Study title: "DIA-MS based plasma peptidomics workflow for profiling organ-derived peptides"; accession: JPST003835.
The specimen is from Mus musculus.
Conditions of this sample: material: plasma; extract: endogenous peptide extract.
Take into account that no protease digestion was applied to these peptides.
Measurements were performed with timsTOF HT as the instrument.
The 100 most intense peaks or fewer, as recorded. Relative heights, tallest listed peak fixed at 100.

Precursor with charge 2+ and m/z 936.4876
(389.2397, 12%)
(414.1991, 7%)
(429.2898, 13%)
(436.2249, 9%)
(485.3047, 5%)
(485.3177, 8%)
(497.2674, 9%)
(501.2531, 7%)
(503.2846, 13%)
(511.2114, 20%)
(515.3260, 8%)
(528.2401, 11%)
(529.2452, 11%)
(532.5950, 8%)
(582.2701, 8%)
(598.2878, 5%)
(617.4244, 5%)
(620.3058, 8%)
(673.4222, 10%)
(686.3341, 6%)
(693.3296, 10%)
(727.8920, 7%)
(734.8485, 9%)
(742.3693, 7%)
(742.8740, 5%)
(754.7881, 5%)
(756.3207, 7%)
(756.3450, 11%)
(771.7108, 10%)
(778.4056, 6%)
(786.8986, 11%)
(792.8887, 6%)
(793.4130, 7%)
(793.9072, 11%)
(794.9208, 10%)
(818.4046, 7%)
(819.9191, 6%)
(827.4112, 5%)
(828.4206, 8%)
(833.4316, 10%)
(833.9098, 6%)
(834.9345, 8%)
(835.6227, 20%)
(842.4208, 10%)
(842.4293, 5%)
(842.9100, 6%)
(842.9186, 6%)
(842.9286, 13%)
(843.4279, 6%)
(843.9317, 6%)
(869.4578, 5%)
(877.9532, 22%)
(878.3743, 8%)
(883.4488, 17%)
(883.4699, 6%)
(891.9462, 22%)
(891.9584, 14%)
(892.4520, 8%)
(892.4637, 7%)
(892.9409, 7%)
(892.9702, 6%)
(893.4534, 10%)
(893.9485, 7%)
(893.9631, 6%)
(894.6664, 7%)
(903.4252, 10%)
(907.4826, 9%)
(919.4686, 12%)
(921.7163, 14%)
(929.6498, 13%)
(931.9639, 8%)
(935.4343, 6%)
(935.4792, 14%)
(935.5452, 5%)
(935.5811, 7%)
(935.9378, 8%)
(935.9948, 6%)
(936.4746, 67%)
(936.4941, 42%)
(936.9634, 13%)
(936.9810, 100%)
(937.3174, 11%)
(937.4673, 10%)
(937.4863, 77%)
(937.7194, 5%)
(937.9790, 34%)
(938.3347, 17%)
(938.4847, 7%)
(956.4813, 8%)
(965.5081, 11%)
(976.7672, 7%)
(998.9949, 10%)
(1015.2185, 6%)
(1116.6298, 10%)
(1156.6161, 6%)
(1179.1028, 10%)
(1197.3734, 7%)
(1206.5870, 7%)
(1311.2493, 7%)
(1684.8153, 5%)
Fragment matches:
mz,ion
389.24,y4
414.20,b4
511.21,b5-NH3
528.24,b5
673.42,y7
742.37,b14++
742.87,b14++ 13C
756.35,b7
792.89,b15++
793.91,y15++
833.91,b16-NH3++
842.42,b16++
842.91,y16-NH3++
842.92,b16++ 13C
843.43,b16++ 13C2
843.93,b16++ 13C3
883.45,b17-NH3++
891.96,b17++
892.46,b17++ 13C
892.97,b17++ 13C2
936.47,precursor++
936.98,precursor++ 13C
937.49,precursor++ 13C2
1116.63,y11
1684.82,y16-NH3
Candidates, best first:
#1 IGDQNPMLNSEGKVTVVA (99%)
Modifications: none
Mass error: +7.9 ppm
Explained intensity: 38%
Organism: Mus musculus